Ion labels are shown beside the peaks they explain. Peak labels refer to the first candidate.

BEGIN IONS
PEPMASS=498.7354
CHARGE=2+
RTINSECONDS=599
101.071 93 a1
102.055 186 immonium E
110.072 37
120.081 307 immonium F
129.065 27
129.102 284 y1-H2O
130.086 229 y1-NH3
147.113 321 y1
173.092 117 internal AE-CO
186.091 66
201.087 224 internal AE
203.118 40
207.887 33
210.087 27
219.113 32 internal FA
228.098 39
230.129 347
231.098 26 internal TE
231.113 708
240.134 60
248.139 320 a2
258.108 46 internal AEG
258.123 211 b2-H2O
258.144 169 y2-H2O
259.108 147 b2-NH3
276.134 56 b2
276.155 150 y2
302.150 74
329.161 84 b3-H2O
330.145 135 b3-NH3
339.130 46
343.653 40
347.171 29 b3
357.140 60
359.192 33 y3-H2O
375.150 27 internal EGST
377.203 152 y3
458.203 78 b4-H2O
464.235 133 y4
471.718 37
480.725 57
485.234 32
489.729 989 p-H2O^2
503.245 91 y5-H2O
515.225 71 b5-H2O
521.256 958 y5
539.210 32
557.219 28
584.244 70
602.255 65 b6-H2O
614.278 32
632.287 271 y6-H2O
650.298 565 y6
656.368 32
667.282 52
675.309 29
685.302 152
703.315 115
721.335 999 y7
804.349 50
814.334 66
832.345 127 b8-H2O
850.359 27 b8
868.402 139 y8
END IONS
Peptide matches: {"QFAEGSTEK": 0.99}
Molecular formula: C42H65N11O17
Theoretical neutral mass: 995.4560 Da
Error: +0.3 ppm
Share of listed intensity explained: 77%
Bonds covered: 8 of 8
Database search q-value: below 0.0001
Organism: Homo sapiens
Order not fixed by the main ion series: none

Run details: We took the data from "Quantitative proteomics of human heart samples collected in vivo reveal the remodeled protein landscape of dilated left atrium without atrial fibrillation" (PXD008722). Organism of origin: Homo sapiens. Sample details: material: right atrium biopsy; clinical group: mitral valve regurgitation; fraction: 5. Peptides were generated by digestion with trypsin. Precursors were fragmented using HCD; instrument: Q Exactive.